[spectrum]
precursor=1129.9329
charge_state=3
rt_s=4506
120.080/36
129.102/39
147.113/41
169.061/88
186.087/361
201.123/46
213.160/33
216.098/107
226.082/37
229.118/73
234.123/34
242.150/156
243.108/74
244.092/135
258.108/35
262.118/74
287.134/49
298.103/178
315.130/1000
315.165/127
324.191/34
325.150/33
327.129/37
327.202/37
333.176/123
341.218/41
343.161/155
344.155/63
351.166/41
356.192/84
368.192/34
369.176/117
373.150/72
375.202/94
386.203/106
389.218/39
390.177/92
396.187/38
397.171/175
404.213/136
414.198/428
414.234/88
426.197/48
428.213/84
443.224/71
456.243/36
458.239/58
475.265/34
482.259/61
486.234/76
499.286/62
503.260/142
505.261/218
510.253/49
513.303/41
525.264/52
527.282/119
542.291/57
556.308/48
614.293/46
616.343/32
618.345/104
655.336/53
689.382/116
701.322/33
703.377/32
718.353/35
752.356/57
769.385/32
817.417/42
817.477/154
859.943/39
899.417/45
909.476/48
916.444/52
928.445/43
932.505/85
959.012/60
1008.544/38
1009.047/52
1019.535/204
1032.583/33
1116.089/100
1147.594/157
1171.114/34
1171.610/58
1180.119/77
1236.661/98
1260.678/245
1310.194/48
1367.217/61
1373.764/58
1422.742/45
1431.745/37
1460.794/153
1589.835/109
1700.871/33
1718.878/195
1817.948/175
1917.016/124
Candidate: ANEVLQNFLQSQVVVEESILQSDKALTAGEK (confident)
Mods: none
Formula: C147H243N39O52
Calculated mass: 3386.7569 Da
Error: +5.9 ppm
Taxon: Homo sapiens
Neutral mass: 3386.777 Da
Fragment ions:
120.08  imm(F)
129.10  y1-H2O
147.11  y1
169.06  b2-NH3
186.09  b2
201.12  internal-SI
213.16  internal-VL
216.10  internal-QS
226.08  internal-NE-H2O
229.12  internal-EV
234.12  internal-NF-CO
242.15  internal-LQ
243.11  internal-QN
244.09  internal-NE
258.11  internal-AGE
262.12  internal-NF
287.13  a3
298.10  b3-NH3
315.13  b3
315.17  y3-H2O
325.15  internal-NEV-H2O
327.20  internal-QVV
333.18  y3
341.22  internal-VLQ
343.16  internal-NEV
344.16  internal-QSQ
356.19  internal-LQN
375.20  internal-NFL
386.20  y4-H2O
389.22  internal-FLQ
390.18  internal-QNF
396.19  b4-H2O
397.17  b4-NH3
404.21  y4
414.20  b4
414.23  internal-SQVV
443.22  internal-QSQV
456.24  internal-NEVL
458.24  y9-NH3 2+
499.29  a5
503.26  internal-LQNF
505.26  y5
510.25  b5-NH3
527.28  b5
618.35  y6
655.34  b6
689.38  y7
752.36  b7-NH3
769.39  b7
817.48  y8
859.94  y16 2+
899.42  b8-NH3
909.48  y17 2+
916.44  b8
932.51  y9
959.01  y18 2+
1008.54  y19 2+
1009.05  y19 2+ isotope
1019.54  y10
1116.09  y21 2+
1147.59  y11
1171.11  y22-H2O 2+
1171.61  y22-NH3 2+
1180.12  y22 2+
1236.66  y23 2+
1260.68  y12
1310.19  y24 2+
1367.22  y25 2+
1373.76  y13
1422.74  y26-NH3 2+
1460.79  y14
1589.84  y15
1700.87  y16-H2O
1718.88  y16
1817.95  y17
1917.02  y18

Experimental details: Sample organism: Homo sapiens. Conditions of this sample: clinical group: histologically normal; time: fetal; material: testis; extract: basic reversed-phase peptide fractionation; method: basic reversed-phase fractionation, LTQ Orbitrap Elite; fraction: 21. The enzyme used for digestion was trypsin. The method of fragmentation was HCD.